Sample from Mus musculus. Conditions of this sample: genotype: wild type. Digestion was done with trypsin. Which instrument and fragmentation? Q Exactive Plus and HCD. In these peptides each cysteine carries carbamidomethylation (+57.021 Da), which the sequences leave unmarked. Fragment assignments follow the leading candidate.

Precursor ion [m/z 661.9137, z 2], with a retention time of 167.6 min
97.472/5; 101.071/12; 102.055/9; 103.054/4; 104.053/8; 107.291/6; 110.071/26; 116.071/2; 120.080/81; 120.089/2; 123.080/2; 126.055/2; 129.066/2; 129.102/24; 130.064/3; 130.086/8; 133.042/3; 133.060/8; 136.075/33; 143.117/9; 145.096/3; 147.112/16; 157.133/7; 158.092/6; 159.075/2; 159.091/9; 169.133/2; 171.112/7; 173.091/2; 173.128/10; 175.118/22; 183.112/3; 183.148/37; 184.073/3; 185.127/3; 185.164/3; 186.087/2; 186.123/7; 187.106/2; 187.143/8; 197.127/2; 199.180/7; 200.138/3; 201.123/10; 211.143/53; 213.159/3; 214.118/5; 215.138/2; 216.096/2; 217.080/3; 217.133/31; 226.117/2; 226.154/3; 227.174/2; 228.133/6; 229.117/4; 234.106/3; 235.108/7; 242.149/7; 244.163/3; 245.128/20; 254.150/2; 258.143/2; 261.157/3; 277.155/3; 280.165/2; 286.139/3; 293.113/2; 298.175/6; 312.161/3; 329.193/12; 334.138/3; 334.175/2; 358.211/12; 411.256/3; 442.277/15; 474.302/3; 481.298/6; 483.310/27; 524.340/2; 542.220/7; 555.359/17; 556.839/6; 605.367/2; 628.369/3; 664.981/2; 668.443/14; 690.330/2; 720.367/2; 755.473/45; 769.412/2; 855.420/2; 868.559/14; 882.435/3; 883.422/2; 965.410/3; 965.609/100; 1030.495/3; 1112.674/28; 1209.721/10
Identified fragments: y1 at 175.118, y3 at 329.193, y4 at 442.277, y5 at 555.359, y6 at 668.443, y7 at 755.473, y8 at 868.559, y9 at 965.609, y9++ at 483.310, y10 at 1112.674, y10++ at 556.839, y11 at 1209.721, y11++ at 605.367, b2 at 211.143, b3 at 358.211, y1-NH3 at 158.092, y3-NH3 at 312.161, y9-H2O++ at 474.302, a2 at 183.148, int(LS-CO) at 173.128, int(LS-H2O) at 183.112, int(LI-CO) at 199.180, int(LS) at 201.123, int(PF-CO) at 217.133, int(LI) at 227.174, int(PF) at 245.128, int(PLS-H2O) at 280.165, int(PLS) at 298.175, int(PLSL) at 411.256, int(PLSLI) at 524.340, immonium F at 120.080
Putative peptide: IPFPLSLILPGR
Est. probability: 99%
Other possibilities: none
Chemical formula: C65H107N15O14; Matched intensity: 62%; Bond coverage: 10 of 11; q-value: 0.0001; Residues the ladder does not order: P10-G11